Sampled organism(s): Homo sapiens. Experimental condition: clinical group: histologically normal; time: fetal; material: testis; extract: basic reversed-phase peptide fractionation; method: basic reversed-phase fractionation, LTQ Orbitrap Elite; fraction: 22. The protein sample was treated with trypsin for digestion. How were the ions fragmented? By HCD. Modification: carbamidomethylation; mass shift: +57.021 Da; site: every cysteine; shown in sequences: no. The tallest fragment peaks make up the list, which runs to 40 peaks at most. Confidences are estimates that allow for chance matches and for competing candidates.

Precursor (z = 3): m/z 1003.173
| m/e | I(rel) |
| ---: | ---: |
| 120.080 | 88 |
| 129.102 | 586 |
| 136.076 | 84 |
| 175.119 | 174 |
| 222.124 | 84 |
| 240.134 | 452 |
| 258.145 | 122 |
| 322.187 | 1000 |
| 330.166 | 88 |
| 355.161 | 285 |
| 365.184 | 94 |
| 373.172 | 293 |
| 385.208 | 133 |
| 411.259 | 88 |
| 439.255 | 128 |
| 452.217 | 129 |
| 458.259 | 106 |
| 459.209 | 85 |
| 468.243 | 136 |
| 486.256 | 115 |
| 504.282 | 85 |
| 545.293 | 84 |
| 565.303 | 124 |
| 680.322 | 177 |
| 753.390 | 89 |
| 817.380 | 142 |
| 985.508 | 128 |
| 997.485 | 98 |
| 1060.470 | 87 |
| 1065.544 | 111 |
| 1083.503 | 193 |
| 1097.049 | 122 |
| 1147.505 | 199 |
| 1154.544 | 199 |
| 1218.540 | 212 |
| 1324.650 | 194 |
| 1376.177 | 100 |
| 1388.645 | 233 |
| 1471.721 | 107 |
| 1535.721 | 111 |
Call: EKDLTEVSTLKDLFGLASNEHDLSM(ox)AK
Estimated confidence: high
PTMs: oxidation on M25
Formula: C129H211N33O47S
Monoisotopic mass: 3006.4856 Da
Explained intensity: 70%
Bond coverage: 14 of 26
Protein's organism: Homo sapiens
Peak identities:
365.184 → y3
452.217 → y4
565.303 → y5
680.322 → y6
817.380 → y7
1060.470 → y9
1147.505 → y10
1218.540 → y11
1388.645 → y13
1535.721 → y14
1097.049 → y20^2
258.145 → b2
373.172 → b3
486.256 → b4
129.102 → y1-H2O
753.390 → y7-CH4SO
1083.503 → y10-CH4SO
1154.544 → y11-CH4SO
1324.650 → y13-CH4SO
1471.721 → y14-CH4SO
240.134 → b2-H2O
355.161 → b3-H2O
468.243 → b4-H2O
458.259 → a4
997.485 → precursor-NH3^3
330.166 → int. DLT
459.209 → int. DLTE
504.282 → int. KDLF
120.080 → immonium F